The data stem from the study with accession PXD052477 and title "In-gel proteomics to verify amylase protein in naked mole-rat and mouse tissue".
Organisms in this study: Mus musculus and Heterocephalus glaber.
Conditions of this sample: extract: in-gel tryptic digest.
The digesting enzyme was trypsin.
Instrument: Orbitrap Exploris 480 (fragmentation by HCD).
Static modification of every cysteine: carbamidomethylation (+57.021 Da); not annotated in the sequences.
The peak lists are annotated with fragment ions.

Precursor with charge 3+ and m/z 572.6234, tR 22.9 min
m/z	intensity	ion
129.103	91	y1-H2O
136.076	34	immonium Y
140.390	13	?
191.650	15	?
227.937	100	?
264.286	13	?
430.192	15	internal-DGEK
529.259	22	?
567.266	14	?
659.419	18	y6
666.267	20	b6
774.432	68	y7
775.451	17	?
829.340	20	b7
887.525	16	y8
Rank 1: SKSEM(ox)SYIDGEKVVK
Reliability: highly likely
Also possible: -
Mods: oxidation on M5
Calculated mass: 1714.8448 Da
Mass error: +2.1 ppm
Share of listed intensity explained: 59%
Bonds covered: 4 of 14
Observed mass: 1714.848 Da
Order not shown by the fragments: S1-S6, G10-K15